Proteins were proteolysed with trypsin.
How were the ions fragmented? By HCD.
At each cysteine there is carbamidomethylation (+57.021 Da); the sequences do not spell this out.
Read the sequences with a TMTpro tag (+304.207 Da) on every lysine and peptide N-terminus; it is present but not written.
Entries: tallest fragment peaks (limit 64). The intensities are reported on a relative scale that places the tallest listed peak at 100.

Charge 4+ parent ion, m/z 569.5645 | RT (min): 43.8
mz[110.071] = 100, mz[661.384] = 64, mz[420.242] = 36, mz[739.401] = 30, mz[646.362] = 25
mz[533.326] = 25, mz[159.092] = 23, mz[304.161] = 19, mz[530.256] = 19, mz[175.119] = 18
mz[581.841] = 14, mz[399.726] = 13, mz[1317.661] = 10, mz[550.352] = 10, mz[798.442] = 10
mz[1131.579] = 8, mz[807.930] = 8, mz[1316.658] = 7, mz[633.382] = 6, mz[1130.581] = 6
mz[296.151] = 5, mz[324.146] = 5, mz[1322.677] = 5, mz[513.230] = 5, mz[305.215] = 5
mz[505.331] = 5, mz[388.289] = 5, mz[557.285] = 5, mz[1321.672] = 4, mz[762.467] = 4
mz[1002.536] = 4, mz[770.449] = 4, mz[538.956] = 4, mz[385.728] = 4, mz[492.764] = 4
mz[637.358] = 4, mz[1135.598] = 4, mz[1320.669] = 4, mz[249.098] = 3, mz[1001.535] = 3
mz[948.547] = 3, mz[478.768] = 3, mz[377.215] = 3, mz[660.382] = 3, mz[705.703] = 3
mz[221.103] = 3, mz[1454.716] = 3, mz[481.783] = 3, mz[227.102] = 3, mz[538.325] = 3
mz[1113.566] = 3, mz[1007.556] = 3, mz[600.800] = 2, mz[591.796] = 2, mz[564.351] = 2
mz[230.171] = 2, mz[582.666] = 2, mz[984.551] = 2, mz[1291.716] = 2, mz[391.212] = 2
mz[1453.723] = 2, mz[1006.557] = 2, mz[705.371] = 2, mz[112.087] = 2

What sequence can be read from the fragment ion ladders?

From precursor m/z 569.5645 and charge 4+, the neutral mass comes to 2274.229 Da.

y series read C-terminus first; origin at water plus a proton (19.018):
y1 175.119: +156.101 = R
y2 304.161: +129.042 = E
y4 530.256: +226.095 = a mass that would fit E + P
y? 1291.716: +761.460 = an unassigned stretch
What remains between the final y ion and the whole peptide (MH+)? 983.52 = an unassigned stretch

Here is the b series, read from the N-terminus and starting from a proton (1.007):
b1 420.242: +419.235 = D with the terminal +304.21
b2 533.326: +113.084 = L/I
b3 661.384: +128.058 = Q
b4 798.442: +137.058 = H
b6 1113.566: +315.124 = a mass that would fit E + W

From b 798.442, y 1291.716 and the neutral mass: 186.09 = W
From b 1113.566, y 1291.716 and the neutral mass: 129.04 = E
From b 1113.566, y 530.256 and the neutral mass: 632.42 = an unassigned stretch

Combined: DLQHWE[632.42][226.095]ER. These steps give only the mass of each gap. Mass does not tell L from I, so L stands for either.

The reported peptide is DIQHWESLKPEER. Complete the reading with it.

SLK(+304.21) weighs 632.418, for the gap of 632.42.
PE weighs 226.095, for the gap of 226.095.
Peptide mass: 2274.225 Da (calculated).

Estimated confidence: 99%
Peak annotations: immonium H 110.071 | b3 661.384 | b1 420.242 | y9++ 739.401 | y8++ 646.362 | b2 533.326 | immonium W 159.092 | y2 304.161 | y4 530.256 | y1 175.119 | y7++ 581.841 | b4++ 399.726 | b4 798.442 | y10++ 807.930 | internal HW-CO 296.151 | internal HW 324.146 | y4-NH3 513.230 | tag ion 305.215 | a2 505.331 | b6++ 557.285 | internal ESLK 762.467 | a4 770.449 | y10+++ 538.956 | b5++ 492.764 | y8-H2O++ 637.358 | y5++ 481.783 | internal PE 227.102 | y6++ 538.325 | b6 1113.566 | b7++ 600.800 | b7-H2O++ 591.796 | b9+++ 582.666 | y8 1291.716 | b4-NH3++ 391.212 | immonium R-NH3 112.087